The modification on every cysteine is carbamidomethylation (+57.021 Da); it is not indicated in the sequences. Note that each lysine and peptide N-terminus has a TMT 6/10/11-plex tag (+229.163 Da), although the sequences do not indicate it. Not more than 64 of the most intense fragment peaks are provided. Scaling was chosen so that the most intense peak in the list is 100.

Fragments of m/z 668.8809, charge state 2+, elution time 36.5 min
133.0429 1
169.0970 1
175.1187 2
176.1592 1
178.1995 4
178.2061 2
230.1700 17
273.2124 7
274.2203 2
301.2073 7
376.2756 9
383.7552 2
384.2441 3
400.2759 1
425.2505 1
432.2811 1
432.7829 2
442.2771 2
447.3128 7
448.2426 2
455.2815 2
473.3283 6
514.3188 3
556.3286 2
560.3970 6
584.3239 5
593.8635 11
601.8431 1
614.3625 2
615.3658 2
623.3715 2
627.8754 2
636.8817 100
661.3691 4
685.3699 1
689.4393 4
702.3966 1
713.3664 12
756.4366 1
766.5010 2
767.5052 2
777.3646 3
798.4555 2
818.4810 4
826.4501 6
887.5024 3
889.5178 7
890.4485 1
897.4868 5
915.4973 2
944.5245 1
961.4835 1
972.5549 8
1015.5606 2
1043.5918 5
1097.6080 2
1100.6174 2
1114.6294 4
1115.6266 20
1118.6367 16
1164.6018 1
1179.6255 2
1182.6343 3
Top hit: AM(ox)AEELAK
Confidence in the match: 99%
Mods: oxidation on M2
Molecular formula: C52[13C]8H103N11[15N]2O18S
Precursor error: -0.1 ppm
Intensity explained: 63%
Organism: Mus musculus
Neutral mass: 1335.747 Da
Order not fixed by the main ion series: none
Assignments: [(636.8817, "precursor-CH4SO^2+"), (230.1700, "tag ion"), (713.3664, "b5-CH4SO"), (376.2756, "y1"), (972.5549, "y7-CH4SO"), (889.5178, "y6"), (301.2073, "b1"), (447.3128, "y2"), (273.2124, "a1"), (826.4501, "b6-CH4SO"), (560.3970, "y3"), (584.3239, "b4-CH4SO"), (897.4868, "b7-CH4SO"), (818.4810, "y5"), (689.4393, "y4"), (384.2441, "b2-CH4SO"), (777.3646, "b5"), (455.2815, "b3-CH4SO"), (448.2426, "b2"), (890.4485, "b6"), (961.4835, "b7")]

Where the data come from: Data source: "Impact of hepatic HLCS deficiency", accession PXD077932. The sample was prepared from Mus musculus. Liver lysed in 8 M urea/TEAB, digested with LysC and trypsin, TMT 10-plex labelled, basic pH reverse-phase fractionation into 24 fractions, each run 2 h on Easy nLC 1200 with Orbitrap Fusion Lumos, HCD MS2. Proteins were digested with trypsin. Mass spectrometer Orbitrap Fusion Lumos, fragmentation HCD.